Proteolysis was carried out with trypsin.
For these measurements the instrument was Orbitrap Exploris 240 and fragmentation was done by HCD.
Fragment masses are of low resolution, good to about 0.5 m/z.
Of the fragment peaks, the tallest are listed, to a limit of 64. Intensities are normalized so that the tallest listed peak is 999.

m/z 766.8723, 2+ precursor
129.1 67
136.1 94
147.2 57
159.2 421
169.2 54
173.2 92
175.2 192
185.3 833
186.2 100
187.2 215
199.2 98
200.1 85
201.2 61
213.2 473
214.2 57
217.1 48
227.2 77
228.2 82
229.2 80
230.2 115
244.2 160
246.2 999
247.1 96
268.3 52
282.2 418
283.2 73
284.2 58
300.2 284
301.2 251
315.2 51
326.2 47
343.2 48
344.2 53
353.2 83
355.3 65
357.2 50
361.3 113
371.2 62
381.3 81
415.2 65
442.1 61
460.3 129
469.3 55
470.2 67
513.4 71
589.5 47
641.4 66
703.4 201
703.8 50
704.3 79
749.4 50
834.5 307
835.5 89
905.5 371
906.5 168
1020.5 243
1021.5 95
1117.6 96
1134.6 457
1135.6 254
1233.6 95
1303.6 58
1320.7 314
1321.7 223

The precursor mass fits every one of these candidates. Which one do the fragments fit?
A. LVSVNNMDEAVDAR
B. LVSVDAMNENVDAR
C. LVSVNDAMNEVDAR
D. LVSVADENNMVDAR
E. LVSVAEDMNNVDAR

Answer: C, LVSVNDAMNEVDAR.

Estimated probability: 0.99
Interpreted peaks: 246.2 -> y2; 185.3 -> a2; 213.2 -> b2; 1134.6 -> y10; 282.2 -> b3-H2O; 905.5 -> y8; 1320.7 -> y12; 834.5 -> y7; 300.2 -> b3; 1135.6 -> y10+i; 1020.5 -> y9; 1321.7 -> y12+i; 703.4 -> y6; 175.2 -> y1; 906.5 -> y8+i; 460.3 -> y4; 361.3 -> y3; 1117.6 -> y10-NH3; 1021.5 -> y9+i; 1233.6 -> y11; 835.5 -> y7+i; 228.2 -> y2-H2O; 381.3 -> b4-H2O; 513.4 -> b5; 1303.6 -> y12-NH3; 344.2 -> y3-NH3; 343.2 -> y3-H2O; 589.5 -> y5